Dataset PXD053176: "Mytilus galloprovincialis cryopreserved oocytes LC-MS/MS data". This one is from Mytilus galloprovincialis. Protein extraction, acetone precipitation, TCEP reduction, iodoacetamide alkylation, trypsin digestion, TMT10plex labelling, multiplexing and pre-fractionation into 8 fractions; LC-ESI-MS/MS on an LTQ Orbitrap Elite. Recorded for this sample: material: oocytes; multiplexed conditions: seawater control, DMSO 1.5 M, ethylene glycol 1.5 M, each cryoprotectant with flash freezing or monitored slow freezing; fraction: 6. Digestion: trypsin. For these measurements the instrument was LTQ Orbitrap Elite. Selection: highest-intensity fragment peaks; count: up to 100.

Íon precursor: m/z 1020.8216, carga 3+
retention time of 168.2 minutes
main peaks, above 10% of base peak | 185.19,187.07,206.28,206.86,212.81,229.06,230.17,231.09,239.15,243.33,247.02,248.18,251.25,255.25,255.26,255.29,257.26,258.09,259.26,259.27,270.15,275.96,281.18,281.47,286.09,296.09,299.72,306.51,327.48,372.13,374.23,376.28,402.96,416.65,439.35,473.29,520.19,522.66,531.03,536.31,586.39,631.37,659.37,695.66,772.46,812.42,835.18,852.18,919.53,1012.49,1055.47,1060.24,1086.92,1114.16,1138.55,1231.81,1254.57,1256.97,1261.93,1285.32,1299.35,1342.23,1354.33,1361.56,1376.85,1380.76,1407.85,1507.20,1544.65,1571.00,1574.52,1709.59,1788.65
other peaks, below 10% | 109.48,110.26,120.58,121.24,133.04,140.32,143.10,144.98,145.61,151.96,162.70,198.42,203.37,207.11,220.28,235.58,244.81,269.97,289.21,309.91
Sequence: [TMT6plex]-SGVWLFPC[Carbamidomethyl]NQGQC[Carbamidomethyl]DVAAEFEC[Carbamidomethyl]K[TMT6plex] [90%]
PTMs: a TMT 6/10/11-plex tag on the N-terminus, carbamidomethylation on C8, carbamidomethylation on C13, carbamidomethylation on C21 and a TMT 6/10/11-plex tag on K22; Elemental formula: C128[13C]8H204N32[15N]2O40S3; Precursor mass error: +2.8 ppm; Share of listed intensity explained: 30%; Bonds covered: 9 of 21; Taxon: Mytilus galloprovincialis; Residues whose order the peaks leave open: S1-G2, P7-A16, A17-E18, F19-E20
Assignments: C(cam) immonium = 133.04; cleaved tag = 230.17; a1 = 289.21; PC[Carbamidomethyl]N internal = 372.13; b2 = 374.23; y1 = 376.28; b3 = 473.29; y2 = 536.31; a4 = 631.37; b4 = 659.37; b5 = 772.46; y4 = 812.42; b6 = 919.53; y6 = 1012.49